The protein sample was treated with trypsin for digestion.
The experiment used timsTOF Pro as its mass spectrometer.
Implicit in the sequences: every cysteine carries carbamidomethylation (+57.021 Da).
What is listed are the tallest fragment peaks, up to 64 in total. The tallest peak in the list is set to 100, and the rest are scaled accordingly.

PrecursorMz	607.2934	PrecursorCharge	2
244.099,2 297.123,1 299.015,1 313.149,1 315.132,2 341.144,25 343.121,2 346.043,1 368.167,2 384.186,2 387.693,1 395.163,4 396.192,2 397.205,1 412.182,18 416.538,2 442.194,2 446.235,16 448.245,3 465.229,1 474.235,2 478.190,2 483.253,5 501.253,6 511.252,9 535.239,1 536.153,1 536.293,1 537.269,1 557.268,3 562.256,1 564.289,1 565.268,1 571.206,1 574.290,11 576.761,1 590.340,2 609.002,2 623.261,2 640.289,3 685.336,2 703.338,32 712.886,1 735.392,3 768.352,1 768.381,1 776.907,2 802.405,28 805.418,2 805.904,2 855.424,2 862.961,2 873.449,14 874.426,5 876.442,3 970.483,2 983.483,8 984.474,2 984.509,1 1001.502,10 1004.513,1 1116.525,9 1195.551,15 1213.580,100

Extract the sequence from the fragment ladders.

Neutral precursor mass: 1212.572 Da, from m/z 607.2934 at charge 2+.

From the C-terminus, the y series, with water plus one proton (19.018) as its origin:
y? 446.235: +427.217 = an open gap
y? 574.290: +128.055 = Q
y? 703.338: +129.048 = E
y? 802.405: +99.067 = V
y? 873.449: +71.044 = A
y? 1001.502: +128.053 = Q
y? 1116.525: +115.023 = D
MH+ - last y ion: 97.05 = P

Here is the b series, read from the N-terminus and starting from a proton (1.007):
b? 341.144: +340.137 = an open gap
b? 412.182: +71.038 = A
b? 511.252: +99.070 = V
b? 640.289: +129.037 = E
b? 768.352: +128.063 = Q
Last b ion to whole peptide (MH+, less water): 427.22 = an open gap

That gives PDQAVEQ[427.217 Da]; these steps do not settle the rest.

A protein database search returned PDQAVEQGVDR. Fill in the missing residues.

427.217 Da is GVDR, whose residues add up to 427.218.
Whole peptide: calculated 1212.573 Da, measured 1212.572.

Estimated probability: 99%
Peak assignments: 313.149 -> a3 | 315.132 -> internal DQA | 341.144 -> b3 | 384.186 -> a4 | 412.182 -> b4 | 446.235 -> y4 | 483.253 -> a5 | 501.253 -> y9(2+) | 511.252 -> b5 | 557.268 -> y5-17 | 574.290 -> y5 | 623.261 -> b6-17 | 640.289 -> b6 | 703.338 -> y6 | 768.352 -> b7 | 802.405 -> y7 | 855.424 -> y8-18 | 873.449 -> y8 | 983.483 -> y9-18 | 984.474 -> y9-17 | 1001.502 -> y9 | 1116.525 -> y10 | 1213.580 -> p